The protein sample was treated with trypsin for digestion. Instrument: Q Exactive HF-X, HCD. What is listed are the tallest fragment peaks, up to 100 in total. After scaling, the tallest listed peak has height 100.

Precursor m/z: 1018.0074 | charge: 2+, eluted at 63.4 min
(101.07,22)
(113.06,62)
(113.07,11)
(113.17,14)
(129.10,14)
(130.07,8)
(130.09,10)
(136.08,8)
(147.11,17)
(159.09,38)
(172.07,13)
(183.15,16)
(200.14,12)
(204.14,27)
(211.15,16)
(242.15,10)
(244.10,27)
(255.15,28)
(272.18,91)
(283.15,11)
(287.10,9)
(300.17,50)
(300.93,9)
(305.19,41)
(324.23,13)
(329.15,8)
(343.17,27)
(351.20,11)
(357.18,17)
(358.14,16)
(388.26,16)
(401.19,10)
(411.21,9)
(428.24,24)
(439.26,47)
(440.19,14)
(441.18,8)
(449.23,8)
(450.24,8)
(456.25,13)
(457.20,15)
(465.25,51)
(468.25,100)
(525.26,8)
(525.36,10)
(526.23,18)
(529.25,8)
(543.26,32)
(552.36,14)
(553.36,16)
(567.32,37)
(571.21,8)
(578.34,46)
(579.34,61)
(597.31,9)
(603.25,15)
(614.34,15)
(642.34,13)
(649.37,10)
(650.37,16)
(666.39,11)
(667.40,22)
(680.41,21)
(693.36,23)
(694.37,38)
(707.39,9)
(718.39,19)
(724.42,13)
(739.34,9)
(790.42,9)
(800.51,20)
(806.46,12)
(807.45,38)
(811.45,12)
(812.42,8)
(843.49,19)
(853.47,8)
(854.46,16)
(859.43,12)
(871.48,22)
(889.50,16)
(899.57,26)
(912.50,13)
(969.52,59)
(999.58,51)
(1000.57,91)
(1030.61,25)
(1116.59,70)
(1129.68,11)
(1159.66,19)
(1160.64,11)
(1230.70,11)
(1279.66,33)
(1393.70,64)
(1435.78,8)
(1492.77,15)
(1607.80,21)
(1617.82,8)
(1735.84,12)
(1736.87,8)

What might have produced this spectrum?
WLQDVNYFGTMLVYTGK, probable, 90%

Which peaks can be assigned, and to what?
101.07 is immonium Q | 129.10 is y1-H2O | 130.09 is y1-NH3 | 136.08 is immonium Y | 147.11 is y1 | 159.09 is immonium W | 204.14 is y2 | 272.18 is a2 | 300.17 is b2 | 305.19 is y3 | 329.15 is int(DVN) | 343.17 is int(QDV) | 357.18 is int(LQD) | 411.21 is b3-NH3 | 428.24 is b3 | 450.24 is y4-H2O | 456.25 is int(LQDV) | 468.25 is y4 | 525.26 is b4-H2O | 526.23 is b4-NH3 | 543.26 is b4 | 567.32 is y5 | 614.34 is a5 | 642.34 is b5 | 680.41 is y6 | 739.34 is b6-NH3 | 811.45 is y7 | 859.43 is y15-H2O^2+ | 912.50 is y8 | 969.52 is y9 | 1116.59 is y10 | 1279.66 is y11 | 1393.70 is y12 | 1492.77 is y13 | 1607.80 is y14

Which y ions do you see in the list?
y1, y2, y3, y4, y5, y6, y7, y8, y9, y10, y11, y12, y13 and y14.

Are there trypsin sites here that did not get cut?
There are none.

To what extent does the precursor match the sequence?
From the calculated m/z, 1018.0033, an error of +4.0 ppm follows.

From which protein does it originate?
Phosphate acetyltransferase (pta, A0AB35FYY9, Leuconostoc gelidum), residues 103 to 119 (not unique: other genes encoding it, 1).